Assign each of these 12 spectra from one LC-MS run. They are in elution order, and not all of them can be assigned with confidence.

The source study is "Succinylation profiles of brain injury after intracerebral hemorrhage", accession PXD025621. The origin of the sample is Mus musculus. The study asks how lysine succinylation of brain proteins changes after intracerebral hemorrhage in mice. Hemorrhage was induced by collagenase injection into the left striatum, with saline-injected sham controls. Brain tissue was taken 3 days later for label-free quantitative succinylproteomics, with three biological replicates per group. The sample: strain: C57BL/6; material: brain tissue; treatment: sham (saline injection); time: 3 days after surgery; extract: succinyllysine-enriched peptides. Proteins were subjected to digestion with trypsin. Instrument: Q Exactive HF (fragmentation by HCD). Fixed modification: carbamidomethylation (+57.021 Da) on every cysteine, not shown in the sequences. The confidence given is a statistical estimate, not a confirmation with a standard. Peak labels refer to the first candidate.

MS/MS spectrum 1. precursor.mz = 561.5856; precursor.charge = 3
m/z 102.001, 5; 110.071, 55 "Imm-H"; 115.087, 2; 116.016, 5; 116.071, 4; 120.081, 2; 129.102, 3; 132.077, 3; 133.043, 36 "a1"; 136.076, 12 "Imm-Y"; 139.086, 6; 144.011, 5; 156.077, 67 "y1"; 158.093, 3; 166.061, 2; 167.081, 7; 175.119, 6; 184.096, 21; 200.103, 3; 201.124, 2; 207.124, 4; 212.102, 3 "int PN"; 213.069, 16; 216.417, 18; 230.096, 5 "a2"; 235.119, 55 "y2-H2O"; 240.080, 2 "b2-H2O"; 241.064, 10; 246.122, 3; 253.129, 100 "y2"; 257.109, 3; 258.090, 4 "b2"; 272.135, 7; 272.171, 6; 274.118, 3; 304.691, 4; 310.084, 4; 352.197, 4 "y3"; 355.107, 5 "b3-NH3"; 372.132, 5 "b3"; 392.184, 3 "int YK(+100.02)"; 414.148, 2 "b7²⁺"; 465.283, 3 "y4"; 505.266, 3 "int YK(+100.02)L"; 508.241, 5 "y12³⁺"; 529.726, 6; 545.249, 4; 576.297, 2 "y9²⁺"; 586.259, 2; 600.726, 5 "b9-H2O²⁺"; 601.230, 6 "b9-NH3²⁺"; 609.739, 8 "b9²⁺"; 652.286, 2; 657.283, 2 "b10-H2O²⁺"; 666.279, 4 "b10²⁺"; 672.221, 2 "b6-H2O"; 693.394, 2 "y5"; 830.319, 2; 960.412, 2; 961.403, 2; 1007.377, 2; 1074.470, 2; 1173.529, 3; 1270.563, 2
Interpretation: CPNCGTHYK(+100.02)LVPH (prob. 90%)

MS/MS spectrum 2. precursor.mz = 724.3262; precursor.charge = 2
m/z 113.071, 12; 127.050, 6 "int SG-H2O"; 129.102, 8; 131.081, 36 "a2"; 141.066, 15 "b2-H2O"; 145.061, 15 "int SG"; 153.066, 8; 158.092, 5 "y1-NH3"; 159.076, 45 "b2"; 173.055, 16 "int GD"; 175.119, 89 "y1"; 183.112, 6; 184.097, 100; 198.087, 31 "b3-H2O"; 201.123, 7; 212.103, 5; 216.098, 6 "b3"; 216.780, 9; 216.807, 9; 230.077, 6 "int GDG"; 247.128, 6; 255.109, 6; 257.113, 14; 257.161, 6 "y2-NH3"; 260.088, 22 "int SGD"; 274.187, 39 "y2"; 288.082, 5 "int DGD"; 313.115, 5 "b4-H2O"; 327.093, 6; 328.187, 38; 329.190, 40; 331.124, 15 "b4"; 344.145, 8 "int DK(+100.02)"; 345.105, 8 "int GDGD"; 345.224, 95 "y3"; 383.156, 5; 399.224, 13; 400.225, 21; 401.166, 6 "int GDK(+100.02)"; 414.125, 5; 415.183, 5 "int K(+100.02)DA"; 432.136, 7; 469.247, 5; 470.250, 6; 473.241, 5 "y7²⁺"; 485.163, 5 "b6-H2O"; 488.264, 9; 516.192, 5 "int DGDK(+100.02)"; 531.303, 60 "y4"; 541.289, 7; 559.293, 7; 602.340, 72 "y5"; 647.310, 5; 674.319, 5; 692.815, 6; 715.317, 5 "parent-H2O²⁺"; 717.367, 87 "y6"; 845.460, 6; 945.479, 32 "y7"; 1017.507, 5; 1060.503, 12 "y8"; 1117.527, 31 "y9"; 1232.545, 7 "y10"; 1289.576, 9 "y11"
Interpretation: ASGDGDK(+100.02)DAWAVR (prob. 90%)

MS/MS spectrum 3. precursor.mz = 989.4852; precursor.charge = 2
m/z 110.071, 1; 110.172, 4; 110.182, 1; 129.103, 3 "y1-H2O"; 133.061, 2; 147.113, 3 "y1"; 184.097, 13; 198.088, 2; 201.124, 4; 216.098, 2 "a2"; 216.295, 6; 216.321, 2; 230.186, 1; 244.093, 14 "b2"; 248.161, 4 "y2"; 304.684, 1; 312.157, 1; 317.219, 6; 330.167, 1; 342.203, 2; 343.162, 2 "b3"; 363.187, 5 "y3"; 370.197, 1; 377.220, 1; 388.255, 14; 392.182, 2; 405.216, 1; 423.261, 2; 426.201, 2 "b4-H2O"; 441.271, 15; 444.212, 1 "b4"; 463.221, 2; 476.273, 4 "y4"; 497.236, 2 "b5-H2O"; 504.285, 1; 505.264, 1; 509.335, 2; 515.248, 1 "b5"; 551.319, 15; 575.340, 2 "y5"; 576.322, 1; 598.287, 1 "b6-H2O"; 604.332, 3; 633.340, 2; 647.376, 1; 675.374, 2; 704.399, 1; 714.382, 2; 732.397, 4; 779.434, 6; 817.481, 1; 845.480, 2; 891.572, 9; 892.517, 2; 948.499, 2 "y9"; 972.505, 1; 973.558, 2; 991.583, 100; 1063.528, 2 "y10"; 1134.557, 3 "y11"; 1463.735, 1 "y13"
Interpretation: N(+0.98)QVTATK(+100.02)ADGSTQVIDTK (prob. 35%); else NQ(+0.98)VTATK(+100.02)ADGSTQVIDTK (prob. 5%); else other (prob. 60%)

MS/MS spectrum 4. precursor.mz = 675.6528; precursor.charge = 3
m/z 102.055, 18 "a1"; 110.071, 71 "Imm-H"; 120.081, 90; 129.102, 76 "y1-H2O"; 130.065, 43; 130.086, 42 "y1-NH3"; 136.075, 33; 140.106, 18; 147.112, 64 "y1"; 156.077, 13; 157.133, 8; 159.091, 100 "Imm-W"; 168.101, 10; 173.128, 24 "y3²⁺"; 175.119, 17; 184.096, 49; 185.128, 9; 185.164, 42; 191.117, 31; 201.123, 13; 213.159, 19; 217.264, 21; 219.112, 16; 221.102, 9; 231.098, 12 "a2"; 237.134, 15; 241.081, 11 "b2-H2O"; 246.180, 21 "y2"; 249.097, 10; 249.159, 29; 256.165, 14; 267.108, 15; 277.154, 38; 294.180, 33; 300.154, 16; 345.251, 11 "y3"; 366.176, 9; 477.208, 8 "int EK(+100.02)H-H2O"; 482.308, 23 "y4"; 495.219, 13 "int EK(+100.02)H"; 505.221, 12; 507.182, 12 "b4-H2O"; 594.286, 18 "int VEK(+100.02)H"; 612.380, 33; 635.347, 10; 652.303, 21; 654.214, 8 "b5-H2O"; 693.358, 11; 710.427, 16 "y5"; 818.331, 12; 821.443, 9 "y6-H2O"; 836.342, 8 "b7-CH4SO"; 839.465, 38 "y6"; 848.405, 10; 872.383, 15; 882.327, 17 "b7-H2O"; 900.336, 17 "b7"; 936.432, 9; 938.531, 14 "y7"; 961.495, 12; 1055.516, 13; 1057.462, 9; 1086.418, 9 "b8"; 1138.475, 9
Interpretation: EEEHM(+15.99)IDWVEK(+100.02)HVVK as its M+1 isotope (prob. 90%)

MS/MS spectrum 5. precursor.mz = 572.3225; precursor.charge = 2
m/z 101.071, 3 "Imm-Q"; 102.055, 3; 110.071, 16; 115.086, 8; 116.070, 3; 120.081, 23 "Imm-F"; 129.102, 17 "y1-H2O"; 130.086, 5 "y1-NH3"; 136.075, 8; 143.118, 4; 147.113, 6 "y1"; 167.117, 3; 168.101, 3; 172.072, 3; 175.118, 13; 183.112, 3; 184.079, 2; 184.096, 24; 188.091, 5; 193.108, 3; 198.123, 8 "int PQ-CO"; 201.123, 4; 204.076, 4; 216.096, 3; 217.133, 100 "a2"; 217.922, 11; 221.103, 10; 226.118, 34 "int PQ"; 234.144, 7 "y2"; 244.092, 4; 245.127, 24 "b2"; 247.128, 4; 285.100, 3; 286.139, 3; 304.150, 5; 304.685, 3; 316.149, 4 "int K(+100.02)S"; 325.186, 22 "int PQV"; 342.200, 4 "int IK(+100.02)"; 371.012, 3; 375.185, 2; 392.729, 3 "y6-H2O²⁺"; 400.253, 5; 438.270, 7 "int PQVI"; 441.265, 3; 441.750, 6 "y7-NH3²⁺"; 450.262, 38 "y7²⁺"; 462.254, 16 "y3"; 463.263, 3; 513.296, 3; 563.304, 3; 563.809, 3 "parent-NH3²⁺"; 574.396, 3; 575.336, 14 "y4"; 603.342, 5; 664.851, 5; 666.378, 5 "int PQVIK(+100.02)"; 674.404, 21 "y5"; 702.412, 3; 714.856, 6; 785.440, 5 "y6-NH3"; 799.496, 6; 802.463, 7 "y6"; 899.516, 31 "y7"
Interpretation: PFPQVIK(+100.02)SK (prob. 90%)

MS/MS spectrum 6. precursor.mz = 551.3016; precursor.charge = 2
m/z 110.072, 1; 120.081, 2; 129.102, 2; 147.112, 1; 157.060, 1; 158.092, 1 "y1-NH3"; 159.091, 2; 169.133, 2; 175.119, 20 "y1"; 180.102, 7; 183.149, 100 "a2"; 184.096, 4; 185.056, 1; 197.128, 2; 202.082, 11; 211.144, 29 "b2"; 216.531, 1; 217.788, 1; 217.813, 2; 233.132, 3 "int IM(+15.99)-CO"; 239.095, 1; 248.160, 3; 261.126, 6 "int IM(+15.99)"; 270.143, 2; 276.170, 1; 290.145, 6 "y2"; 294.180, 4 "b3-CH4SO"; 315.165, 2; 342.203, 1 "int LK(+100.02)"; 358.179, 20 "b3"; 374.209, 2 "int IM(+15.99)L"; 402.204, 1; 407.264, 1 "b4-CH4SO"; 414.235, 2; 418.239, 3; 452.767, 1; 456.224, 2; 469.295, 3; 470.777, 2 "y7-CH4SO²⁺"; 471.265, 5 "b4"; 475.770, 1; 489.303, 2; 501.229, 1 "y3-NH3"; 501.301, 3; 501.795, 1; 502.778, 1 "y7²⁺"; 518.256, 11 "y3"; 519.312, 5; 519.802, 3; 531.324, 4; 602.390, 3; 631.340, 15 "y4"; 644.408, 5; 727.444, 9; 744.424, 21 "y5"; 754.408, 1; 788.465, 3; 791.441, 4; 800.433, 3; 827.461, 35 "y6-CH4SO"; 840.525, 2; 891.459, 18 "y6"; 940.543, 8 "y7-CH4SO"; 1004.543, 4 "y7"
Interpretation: PIM(+15.99)LLK(+100.02)DR (prob. 90%)

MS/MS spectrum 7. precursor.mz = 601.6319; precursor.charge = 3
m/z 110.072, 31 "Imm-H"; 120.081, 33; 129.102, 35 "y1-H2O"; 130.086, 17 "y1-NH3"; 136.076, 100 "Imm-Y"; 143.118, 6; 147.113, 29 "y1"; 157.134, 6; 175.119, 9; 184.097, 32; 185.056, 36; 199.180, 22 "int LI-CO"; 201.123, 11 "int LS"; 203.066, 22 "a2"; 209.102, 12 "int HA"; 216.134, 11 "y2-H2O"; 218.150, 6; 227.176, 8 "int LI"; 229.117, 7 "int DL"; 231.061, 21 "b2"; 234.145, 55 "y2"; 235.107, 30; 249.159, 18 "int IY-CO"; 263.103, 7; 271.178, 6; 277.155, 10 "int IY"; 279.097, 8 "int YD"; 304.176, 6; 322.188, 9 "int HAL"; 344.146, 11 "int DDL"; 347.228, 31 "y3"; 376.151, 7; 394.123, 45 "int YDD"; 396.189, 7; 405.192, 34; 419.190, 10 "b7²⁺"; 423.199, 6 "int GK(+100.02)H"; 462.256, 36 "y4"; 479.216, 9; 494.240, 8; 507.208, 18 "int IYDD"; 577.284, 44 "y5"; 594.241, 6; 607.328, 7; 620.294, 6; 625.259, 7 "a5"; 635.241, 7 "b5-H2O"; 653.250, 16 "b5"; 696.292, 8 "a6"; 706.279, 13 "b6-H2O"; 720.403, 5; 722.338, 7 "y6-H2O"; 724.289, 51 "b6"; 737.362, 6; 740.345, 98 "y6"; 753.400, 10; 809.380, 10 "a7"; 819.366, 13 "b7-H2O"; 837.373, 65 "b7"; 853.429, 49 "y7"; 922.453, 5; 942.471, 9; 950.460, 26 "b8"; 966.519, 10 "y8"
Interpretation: DN(+0.98)GK(+100.02)HALIIYDDLSK (prob. 90%)

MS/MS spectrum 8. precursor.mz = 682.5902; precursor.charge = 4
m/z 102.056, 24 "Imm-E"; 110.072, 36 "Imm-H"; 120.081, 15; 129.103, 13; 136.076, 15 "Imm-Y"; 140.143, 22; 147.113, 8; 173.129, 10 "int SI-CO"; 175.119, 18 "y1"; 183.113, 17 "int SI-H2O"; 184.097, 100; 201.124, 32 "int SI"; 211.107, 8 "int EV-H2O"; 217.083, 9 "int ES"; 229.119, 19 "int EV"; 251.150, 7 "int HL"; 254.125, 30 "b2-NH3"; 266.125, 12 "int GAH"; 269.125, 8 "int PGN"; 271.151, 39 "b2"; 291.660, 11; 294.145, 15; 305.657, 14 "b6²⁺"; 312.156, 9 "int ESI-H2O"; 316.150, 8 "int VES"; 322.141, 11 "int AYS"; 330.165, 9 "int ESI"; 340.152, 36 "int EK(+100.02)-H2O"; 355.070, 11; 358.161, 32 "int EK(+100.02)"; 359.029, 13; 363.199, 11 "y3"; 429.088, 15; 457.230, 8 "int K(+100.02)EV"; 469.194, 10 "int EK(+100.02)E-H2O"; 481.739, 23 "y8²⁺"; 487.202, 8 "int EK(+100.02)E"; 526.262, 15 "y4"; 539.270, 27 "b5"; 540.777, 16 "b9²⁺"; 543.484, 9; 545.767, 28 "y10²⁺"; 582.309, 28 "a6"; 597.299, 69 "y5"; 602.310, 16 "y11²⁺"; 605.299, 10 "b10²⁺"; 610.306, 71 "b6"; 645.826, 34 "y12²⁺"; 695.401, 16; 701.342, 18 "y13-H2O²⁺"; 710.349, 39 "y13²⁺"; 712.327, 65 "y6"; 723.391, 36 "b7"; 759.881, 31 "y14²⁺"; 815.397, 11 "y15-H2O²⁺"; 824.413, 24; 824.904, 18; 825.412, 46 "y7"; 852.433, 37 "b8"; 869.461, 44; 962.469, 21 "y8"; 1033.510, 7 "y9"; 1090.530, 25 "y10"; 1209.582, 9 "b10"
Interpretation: NRPGNALEK(+100.02)EVESIGAHLN(+0.98)AYSTR (prob. 90%)

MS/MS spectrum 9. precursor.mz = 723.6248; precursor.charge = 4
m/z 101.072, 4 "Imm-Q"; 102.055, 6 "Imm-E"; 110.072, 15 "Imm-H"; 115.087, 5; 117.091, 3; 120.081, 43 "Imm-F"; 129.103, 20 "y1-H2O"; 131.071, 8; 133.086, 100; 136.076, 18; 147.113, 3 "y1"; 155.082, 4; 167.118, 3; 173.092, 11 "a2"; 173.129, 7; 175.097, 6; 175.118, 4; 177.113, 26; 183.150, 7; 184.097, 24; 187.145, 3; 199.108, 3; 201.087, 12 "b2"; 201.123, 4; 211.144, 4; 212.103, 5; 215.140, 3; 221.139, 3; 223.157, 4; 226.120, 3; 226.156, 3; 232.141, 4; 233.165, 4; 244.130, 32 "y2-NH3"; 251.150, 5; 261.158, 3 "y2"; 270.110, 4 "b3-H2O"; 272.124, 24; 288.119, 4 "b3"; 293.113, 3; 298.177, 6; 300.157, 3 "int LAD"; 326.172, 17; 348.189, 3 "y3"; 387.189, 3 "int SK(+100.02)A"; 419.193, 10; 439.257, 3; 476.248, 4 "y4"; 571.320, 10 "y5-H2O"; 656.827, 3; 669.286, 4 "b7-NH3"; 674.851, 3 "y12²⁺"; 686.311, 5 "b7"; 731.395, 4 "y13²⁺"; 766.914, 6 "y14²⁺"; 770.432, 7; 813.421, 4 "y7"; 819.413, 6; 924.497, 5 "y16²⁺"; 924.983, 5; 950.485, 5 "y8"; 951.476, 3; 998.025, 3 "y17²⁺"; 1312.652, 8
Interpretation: AESLNGNPLFSK(+100.02)ALADLVHSHIQSNK as its M+1 isotope (prob. 90%)

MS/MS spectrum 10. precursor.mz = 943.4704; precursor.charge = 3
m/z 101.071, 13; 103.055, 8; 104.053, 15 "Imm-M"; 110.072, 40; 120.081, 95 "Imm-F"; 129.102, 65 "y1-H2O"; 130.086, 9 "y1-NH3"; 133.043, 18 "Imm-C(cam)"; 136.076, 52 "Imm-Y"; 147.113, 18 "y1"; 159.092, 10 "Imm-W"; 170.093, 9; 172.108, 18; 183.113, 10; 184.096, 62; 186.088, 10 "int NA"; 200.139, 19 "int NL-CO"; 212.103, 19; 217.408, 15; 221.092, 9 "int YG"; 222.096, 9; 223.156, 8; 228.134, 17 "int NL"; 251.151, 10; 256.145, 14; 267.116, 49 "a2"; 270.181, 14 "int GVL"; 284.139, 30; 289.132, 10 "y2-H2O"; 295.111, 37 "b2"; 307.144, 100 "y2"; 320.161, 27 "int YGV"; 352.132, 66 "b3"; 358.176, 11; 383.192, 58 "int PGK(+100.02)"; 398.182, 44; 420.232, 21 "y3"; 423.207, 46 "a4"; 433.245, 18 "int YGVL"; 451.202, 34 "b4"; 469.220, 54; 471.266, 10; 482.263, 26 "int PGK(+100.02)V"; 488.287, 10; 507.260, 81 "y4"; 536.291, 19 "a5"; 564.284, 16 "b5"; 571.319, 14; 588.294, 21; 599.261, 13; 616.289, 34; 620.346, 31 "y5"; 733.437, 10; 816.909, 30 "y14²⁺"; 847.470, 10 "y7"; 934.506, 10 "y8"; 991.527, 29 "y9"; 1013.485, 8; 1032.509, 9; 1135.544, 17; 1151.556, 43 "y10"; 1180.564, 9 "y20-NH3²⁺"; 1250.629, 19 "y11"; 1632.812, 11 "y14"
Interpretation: MYGVLPW(+15.99)NAFPGK(+100.02)VCGSNLLSICK as its M+1 isotope (prob. 65%); else MYGVLP(+15.99)WNAFPGK(+100.02)VCGSNLLSICK as its M+1 isotope (prob. 15%); else MYGVLPWNAFP(+15.99)GK(+100.02)VCGSNLLSICK as its M+1 isotope (prob. 10%)
Localization is not certain.

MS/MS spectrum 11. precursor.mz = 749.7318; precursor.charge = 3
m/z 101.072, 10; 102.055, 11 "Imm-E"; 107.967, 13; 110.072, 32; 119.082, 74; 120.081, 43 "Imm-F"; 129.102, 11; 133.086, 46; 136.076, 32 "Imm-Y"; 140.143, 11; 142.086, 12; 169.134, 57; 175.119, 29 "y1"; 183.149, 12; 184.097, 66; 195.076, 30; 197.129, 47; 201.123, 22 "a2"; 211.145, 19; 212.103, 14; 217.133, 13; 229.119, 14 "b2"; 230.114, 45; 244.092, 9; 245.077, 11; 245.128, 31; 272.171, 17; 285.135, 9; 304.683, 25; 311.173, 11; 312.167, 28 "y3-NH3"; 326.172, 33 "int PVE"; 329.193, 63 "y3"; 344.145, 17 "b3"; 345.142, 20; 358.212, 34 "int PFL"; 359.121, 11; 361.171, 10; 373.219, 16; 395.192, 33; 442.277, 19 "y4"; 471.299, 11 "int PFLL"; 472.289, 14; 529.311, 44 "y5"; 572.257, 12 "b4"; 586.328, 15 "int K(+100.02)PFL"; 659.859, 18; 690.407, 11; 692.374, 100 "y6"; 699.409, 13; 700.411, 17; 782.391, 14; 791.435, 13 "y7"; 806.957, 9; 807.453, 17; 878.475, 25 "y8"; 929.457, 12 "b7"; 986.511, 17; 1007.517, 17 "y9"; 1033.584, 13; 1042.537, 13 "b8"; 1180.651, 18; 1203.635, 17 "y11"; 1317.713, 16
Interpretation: DLDK(+100.02)PFLLPVESVYSIPGR as its M+2 isotope (prob. 90%)

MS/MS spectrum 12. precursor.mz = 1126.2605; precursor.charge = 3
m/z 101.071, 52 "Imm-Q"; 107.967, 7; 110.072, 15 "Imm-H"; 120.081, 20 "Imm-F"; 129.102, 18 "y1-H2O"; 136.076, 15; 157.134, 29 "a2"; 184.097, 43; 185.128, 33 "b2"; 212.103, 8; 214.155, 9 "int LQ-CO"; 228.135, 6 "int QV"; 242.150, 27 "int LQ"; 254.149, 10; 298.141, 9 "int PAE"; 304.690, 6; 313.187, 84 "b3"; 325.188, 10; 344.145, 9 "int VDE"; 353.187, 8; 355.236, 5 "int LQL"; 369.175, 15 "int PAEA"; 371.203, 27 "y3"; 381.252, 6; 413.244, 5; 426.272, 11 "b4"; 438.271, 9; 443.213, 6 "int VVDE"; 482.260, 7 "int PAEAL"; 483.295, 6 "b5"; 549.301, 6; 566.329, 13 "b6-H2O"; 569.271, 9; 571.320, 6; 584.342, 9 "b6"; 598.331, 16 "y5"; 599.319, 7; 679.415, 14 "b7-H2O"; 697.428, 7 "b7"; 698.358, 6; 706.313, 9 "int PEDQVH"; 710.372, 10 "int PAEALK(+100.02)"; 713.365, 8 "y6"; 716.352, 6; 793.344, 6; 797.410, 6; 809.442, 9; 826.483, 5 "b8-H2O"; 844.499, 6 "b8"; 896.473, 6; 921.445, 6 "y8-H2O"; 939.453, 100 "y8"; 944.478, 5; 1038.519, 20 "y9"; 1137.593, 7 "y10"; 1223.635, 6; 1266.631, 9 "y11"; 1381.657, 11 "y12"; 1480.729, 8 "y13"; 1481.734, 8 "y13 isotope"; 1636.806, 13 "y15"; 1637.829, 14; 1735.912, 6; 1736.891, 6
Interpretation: ALQLGTLFSPAEALK(+100.02)VGVVDEVVPEDQVHSK as its M+1 isotope (prob. 90%)